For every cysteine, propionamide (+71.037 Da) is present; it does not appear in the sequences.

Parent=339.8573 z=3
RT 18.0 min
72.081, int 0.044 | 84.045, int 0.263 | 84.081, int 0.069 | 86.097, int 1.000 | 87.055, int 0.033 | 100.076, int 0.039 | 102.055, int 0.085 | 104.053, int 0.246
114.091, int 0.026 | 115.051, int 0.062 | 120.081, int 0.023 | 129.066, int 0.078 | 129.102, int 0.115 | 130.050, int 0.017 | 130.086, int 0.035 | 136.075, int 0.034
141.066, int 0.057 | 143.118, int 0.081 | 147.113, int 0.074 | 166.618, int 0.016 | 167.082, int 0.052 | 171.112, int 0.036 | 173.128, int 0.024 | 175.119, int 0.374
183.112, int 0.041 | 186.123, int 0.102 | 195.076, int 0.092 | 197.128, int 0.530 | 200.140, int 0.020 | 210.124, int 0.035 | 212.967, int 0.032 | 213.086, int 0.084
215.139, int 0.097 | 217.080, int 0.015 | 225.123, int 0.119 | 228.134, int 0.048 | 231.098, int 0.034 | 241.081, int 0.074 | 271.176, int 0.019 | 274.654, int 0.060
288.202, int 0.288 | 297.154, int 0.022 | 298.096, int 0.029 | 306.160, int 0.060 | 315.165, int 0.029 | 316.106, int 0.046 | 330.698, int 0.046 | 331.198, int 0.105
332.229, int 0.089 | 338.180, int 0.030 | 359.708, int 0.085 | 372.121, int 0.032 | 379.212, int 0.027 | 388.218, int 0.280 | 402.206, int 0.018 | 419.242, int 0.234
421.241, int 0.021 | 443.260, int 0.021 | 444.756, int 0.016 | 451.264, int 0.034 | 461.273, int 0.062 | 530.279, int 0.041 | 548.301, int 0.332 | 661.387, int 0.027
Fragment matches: imm E-H2O (84.05), imm K-NH3 (84.08), imm L/I (86.10), int GG-CO (87.06), a1 (102.06), int GG (115.05), y1-H2O (129.10), y1-NH3 (130.09), int LG-CO (143.12), y1 (147.11), y3 2+ (166.62), int LG (171.11), int GK (186.12), a2 (215.14), int SE (217.08), b2-H2O (225.12), int LGG (228.13), y5 2+ (274.65), int EGK-H2O (297.15), int EGK (315.17), y6 2+ (331.20), y3 (332.23), y7 2+ (359.71), y8-H2O 2+ (379.21), y8 2+ (388.22), y4-H2O (443.26), y9 2+ (444.76), y4 (461.27), y5 (548.30), y6 (661.39)
Likeliest peptide: ELGGLSEGKK
Assignment confidence: 0.99
Modifications: none | Calculated monoisotopic mass: 1016.5502 Da | Explained intensity: 54% | Cleavages seen: 8 of 9 | Taxon: Bos taurus | Neutral mass: 1016.550 Da

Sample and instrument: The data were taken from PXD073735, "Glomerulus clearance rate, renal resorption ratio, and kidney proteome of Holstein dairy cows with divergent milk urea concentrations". Sampled organism(s): Bos taurus. Conditions of this sample: strain: German Holstein; material: kidney cortex and medulla; medium: total mixed ration, 15% crude protein. Digest: trypsin. Mass spectrometer: Q Exactive HF.